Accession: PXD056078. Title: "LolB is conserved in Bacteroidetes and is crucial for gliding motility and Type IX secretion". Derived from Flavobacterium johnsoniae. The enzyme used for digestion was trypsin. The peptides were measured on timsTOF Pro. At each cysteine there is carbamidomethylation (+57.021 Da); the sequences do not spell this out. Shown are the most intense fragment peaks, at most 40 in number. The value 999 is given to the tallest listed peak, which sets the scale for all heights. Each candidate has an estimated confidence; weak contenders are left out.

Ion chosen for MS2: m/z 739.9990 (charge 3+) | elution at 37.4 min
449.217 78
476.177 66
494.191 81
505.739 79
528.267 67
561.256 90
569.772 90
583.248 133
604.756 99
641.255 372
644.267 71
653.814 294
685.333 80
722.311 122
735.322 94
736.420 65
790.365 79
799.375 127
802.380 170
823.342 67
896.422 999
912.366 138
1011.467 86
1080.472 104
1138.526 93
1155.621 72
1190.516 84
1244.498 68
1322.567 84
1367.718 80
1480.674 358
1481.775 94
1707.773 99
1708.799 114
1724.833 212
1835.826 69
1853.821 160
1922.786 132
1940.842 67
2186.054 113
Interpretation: DYSQFVGDPAAGNPNNFYGGK
Confidence: very likely, 90%
Modified residues: none | Molecular formula: C99H136N26O33 | Monoisotopic mass: 2216.9763 Da | Matched intensity: 60% | Cleavages seen: 8 of 20 | Neutral mass: 2216.975 Da | Residues whose order the peaks leave open: D1-Q4, V6-D8, P9-A10, A11-G12, N16-K21
Annotated peaks: {"y6": 685.333, "y7 +N": 799.375, "y8 +P": 896.422, "y9^2+ +N": 505.739, "y11 +AG": 1138.526, "y11^2+": 569.772, "y13^2+ +PA": 653.814, "y17": 1724.833, "b4": 494.191, "b5 +F": 641.255, "b8 +VGD": 912.366, "b10 +PA": 1080.472, "b13 +AGN": 1322.567, "y11-17^2+": 561.256, "y17-17": 1707.773, "y18-17": 1835.826, "b4-18": 476.177, "b6-18": 722.311, "b12-18": 1190.516, "b18-17": 1940.842}